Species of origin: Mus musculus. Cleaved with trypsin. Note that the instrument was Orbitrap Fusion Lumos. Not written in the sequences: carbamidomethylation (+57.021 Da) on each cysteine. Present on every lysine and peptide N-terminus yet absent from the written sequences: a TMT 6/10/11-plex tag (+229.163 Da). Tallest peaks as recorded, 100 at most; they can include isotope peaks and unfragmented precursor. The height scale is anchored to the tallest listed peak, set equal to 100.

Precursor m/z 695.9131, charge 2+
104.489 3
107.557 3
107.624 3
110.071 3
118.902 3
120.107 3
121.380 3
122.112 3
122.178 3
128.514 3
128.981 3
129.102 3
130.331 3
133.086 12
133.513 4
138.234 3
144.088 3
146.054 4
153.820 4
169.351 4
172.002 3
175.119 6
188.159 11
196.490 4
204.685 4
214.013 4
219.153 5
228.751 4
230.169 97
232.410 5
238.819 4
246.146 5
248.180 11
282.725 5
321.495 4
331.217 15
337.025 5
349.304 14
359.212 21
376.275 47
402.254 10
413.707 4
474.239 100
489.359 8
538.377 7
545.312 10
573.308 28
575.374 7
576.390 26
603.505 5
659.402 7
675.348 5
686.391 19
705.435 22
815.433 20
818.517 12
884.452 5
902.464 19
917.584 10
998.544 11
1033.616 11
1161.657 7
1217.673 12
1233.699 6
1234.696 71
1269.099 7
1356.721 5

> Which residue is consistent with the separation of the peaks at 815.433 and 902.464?
The interval measures 87.031 and matches serine (S), residue mass 87.032.

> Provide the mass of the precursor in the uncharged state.
Subtract 1.00728 from the m/z and multiply the result by 2: 1389.812 Da.

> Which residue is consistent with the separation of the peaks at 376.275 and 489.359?
A difference of 113.084 is observed; it matches leucine or isoleucine (L/I), residue mass 113.084.

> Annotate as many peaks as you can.
230.169 -> cleaved tag, 331.217 -> a1, 359.212 -> b1, 376.275 -> y1, 474.239 -> b2, 489.359 -> y2, 545.312 -> a3, 573.308 -> b3, 576.390 -> y3, 686.391 -> b4, 705.435 -> y4, 815.433 -> b5, 818.517 -> y5, 884.452 -> b6-H2O, 902.464 -> b6, 917.584 -> y6

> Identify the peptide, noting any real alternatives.
EDVIESIK
Reliability: very strong

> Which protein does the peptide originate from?
Low-density lipoprotein receptor-related protein 2 (Lrp2, A2ARV4), residues 4253 to 4260.